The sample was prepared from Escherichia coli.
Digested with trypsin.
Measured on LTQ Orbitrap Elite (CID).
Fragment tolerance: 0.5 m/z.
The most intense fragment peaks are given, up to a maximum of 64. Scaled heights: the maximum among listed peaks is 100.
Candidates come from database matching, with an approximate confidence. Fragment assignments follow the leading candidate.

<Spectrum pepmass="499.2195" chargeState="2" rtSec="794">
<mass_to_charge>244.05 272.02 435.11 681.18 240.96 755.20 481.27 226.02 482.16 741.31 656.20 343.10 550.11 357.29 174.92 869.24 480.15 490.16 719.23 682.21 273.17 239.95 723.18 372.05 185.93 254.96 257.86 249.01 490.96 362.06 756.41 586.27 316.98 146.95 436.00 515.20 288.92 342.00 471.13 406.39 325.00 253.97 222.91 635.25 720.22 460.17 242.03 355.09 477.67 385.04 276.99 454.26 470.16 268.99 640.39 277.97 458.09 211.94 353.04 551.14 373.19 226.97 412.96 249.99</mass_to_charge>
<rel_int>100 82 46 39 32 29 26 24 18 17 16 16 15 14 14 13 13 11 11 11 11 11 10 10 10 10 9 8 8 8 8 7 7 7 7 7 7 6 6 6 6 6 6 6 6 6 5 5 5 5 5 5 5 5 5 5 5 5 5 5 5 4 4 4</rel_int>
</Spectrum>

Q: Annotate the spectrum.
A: 146.95: y(1), 185.93: b(3), 316.98: b(4), 435.11: y(3), 436.00: y(3) isotope, 490.16: parent-18^2+, 550.11: y(4), 551.14: y(4) isotope, 681.18: y(5), 682.21: y(5) isotope, 723.18: b(7), 869.24: y(7)

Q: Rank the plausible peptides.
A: GAGMMDC[+57.0215]KK (high, 99%)

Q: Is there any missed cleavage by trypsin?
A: 1, namely after K8.

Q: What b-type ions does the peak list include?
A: b3, b4 and b7.